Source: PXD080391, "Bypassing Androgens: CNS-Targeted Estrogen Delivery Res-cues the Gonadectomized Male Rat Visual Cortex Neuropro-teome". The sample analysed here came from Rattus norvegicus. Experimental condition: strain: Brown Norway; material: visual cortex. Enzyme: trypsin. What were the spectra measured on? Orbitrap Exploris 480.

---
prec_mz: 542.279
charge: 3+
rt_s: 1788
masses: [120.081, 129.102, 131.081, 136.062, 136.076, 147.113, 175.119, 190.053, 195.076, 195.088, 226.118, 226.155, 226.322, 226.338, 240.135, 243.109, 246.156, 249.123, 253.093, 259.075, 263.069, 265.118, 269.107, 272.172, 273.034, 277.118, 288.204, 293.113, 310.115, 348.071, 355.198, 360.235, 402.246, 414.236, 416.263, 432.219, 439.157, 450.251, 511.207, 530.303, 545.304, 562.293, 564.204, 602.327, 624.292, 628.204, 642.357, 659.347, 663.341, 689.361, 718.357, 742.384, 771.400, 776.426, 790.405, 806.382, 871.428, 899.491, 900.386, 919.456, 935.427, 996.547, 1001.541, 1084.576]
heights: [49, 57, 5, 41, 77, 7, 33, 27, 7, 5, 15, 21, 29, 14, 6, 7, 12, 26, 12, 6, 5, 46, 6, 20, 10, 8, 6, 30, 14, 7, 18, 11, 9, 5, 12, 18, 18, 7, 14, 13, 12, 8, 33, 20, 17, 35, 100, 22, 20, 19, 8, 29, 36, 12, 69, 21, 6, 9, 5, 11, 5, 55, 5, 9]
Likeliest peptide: MHNQIPQITSDGKR
Confidence: 0.90
Organism: Rattus norvegicus
Fragment matches: 175.119 (y1) | 360.235 (y3) | 562.293 (y5) | 663.341 (y6) | 776.426 (y7) | 1001.541 (y9) | 269.107 (b2) | 511.207 (b4) | 624.292 (b5)
Probably co-isolated: YETSGIGEAR/2 at m/z 541.76, with 246.156 (y2) | 293.113 (b2) | 432.219 (y4) | 545.304 (y5) | 602.327 (y6) | 689.361 (y7) | 790.405 (y8)